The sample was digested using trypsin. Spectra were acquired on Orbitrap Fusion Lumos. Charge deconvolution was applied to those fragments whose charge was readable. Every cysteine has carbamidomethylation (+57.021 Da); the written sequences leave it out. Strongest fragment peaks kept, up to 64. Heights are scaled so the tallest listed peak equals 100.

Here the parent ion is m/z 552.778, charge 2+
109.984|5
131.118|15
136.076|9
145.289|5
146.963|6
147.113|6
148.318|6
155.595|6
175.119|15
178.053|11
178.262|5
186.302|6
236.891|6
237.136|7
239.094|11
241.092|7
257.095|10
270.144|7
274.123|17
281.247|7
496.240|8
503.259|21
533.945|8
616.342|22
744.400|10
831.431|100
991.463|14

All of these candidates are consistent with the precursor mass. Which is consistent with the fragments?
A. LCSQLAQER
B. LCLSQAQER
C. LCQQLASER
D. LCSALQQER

Result: A, LCSQLAQER. How many b and y ions match? 8 for A, 6 for B, 5 for C and 6 for D.

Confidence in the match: 99%
Explained peaks: 175.119 y1, 274.123 b2, 496.240 y8(2+), 503.259 y4, 616.342 y5, 744.400 y6, 831.431 y7, 991.463 y8